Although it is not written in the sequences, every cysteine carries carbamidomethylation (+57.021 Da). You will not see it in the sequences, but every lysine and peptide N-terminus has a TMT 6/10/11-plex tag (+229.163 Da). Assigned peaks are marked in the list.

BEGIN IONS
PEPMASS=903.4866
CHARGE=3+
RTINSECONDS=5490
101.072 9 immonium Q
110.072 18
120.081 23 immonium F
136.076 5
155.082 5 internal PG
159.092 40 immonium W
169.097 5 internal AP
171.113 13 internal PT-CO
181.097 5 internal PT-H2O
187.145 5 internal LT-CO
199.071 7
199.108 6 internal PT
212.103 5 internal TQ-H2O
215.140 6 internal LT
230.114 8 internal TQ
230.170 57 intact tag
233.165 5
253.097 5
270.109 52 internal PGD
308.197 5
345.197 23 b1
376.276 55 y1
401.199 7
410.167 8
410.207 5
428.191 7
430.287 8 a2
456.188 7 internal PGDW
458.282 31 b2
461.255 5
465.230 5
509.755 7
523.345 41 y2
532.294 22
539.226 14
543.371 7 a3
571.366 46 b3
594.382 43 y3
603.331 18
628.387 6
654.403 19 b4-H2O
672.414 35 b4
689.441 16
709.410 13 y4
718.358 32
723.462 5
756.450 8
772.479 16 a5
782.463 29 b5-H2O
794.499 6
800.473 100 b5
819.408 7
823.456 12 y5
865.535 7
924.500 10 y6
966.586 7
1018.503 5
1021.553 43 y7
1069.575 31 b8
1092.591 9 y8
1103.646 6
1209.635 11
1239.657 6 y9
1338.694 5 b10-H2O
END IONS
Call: DLLTQPGDWTLFAPTNDAFK
Reliability: 99%
Competing matches: none
Molecular formula: C120[13C]8H192N26[15N]2O36; Calculated monoisotopic mass: 2707.4263 Da; Share of listed intensity explained: 76%; Cleavages seen: 15 of 19; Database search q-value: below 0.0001; Protein: Periostin (Postn, Q62009); Protein positions: 525-544; Observed mass: 2707.438 Da; Order not shown by the fragments: P6-D8, W9-L11

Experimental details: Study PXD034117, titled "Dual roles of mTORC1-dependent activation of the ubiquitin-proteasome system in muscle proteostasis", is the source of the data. Organism: Mus musculus. Proteolytic enzyme: trypsin. Instrument of acquisition: Q Exactive HF.